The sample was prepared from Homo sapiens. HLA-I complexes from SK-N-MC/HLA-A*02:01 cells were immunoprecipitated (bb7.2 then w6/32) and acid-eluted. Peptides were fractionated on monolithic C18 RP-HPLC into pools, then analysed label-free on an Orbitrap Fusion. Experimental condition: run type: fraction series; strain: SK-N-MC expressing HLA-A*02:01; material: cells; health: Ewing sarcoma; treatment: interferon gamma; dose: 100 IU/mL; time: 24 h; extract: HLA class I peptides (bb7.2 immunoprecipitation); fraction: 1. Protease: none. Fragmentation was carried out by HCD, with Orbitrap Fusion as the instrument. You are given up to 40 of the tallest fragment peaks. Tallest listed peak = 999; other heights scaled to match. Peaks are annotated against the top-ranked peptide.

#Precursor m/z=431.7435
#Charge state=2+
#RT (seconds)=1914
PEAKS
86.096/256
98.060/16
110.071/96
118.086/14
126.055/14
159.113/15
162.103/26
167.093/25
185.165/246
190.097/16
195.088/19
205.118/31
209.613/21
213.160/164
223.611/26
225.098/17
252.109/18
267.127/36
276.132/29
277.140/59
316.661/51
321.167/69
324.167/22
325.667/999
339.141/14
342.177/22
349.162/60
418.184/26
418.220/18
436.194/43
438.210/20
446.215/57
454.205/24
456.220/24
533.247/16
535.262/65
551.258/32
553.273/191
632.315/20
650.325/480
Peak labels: 118.09 -> y1 +V, 205.12 -> y2 +S, 342.18 -> y3 +H, 456.22 -> y5 +GG, 553.27 -> y6 +P, 277.14 -> y6^2+, 650.33 -> y7 +P, 325.67 -> y7^2+, 213.16 -> b2 +IV, 324.17 -> y3-18, 438.21 -> y5-18, 535.26 -> y6-18, 632.32 -> y7-18, 316.66 -> y7-18^2+, 185.17 -> a2, 167.09 -> int GH-28, 195.09 -> int GH, 225.10 -> int HS, 252.11 -> int GGH, 339.14 -> int GGHS, 349.16 -> int PGGH, 436.19 -> int PGGHS, 446.22 -> int PPGGH, 533.25 -> int PPGGHS, 86.10 -> Imm-L/I, 110.07 -> Imm-H
Hits:
1. IVPPGGHSV (0.99)
Modifications: none
Formula: C39H63N11O11
Precursor error: +1.8 ppm
Backbone bonds with an ion: 6 of 8
Neutral mass: 861.472 Da
Order not shown by the fragments: I1-V2